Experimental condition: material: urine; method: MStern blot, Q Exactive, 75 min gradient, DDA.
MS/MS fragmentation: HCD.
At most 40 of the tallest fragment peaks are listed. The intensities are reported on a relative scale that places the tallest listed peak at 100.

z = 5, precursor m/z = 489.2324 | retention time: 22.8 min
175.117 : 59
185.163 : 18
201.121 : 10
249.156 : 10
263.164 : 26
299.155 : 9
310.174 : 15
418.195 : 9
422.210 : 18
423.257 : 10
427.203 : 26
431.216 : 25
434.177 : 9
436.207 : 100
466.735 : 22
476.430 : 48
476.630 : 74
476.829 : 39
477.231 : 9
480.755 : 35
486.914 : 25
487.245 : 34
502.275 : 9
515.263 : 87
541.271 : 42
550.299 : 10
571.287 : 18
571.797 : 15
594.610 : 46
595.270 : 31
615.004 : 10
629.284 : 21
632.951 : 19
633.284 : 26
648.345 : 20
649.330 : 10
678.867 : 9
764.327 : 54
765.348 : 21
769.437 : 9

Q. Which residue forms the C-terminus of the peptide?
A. It is arginine (R).

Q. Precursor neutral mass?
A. In daltons, 2441.126, from (m/z − 1.00728) × 5.

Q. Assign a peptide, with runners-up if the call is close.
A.
1. RKNM(+15.99)DC(+57.02)YC(+57.02)RIPAC(+57.02)IAGERR | 99%

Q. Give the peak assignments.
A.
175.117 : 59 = y1+
185.163 : 18 = none
201.121 : 10 = none
249.156 : 10 = none
263.164 : 26 = none
299.155 : 9 = none
310.174 : 15 = none
418.195 : 9 = none
422.210 : 18 = y7-H2O++
423.257 : 10 = none
427.203 : 26 = none
431.216 : 25 = y7++
434.177 : 9 = b9+++
436.207 : 100 = none
466.735 : 22 = y8++
476.430 : 48 = precursor-CH4SO^5
476.630 : 74 = precursor-CH4SO^5 M+1
476.829 : 39 = precursor-CH4SO^5 M+2
477.231 : 9 = none
480.755 : 35 = none
486.914 : 25 = y12+++
487.245 : 34 = y12+++ M+1
502.275 : 9 = none
515.263 : 87 = y9++
541.271 : 42 = y13+++
550.299 : 10 = none
571.287 : 18 = y5-NH3+
571.797 : 15 = y10++
594.610 : 46 = y14+++
595.270 : 31 = none
615.004 : 10 = none
629.284 : 21 = none
632.951 : 19 = y15+++
633.284 : 26 = y15+++ M+1
648.345 : 20 = none
649.330 : 10 = none
678.867 : 9 = none
764.327 : 54 = none
765.348 : 21 = none
769.437 : 9 = none

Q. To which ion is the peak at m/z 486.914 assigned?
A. The peak at m/z 486.914 comes from y12+++, that is, the last 12 residues (CRIPACIAGERR), charge 3+.